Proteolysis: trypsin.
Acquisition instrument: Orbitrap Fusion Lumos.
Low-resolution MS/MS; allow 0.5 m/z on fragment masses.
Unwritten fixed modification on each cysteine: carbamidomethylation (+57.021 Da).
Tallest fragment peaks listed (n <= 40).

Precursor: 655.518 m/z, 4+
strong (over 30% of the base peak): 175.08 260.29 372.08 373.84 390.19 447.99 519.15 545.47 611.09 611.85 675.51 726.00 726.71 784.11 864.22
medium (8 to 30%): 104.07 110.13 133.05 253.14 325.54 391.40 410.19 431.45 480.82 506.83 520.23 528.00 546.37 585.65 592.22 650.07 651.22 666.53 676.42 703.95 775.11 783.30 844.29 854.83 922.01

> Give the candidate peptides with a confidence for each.
1. HDHEMEDCDTEMEVDSSQLRR, probability 99%

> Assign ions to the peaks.
373.84 y6++; 611.09 y10++; 726.00 y12++; 675.51 y11++; 519.15 b4; 390.19 b3 or b6++; 260.29 b4++; 372.08 b3-H2O; 545.47 y9++; 447.99 b7++; 175.08 y1; 480.82 y8++; 110.13 imm. H; 651.22 precursor-H2O++++; 666.53 y11-H2O++; 650.07 b5; 585.65 b9++; 431.45 y7++; 104.07 imm. M; 528.00 b8++; 783.30 y13++; 253.14 b2; 520.23 b4 isotope; 325.54 b5++

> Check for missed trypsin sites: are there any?
Missed after R20; count 1.

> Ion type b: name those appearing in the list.
b2, b4, b5, b7, b8 and b9.

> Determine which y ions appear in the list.
y1, y6, y7, y8, y9, y10, y11, y12 and y13.

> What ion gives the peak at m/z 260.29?
The peak at m/z 260.29 belongs to b4++, i.e. the first 4 residues (HDHE), charge 2+.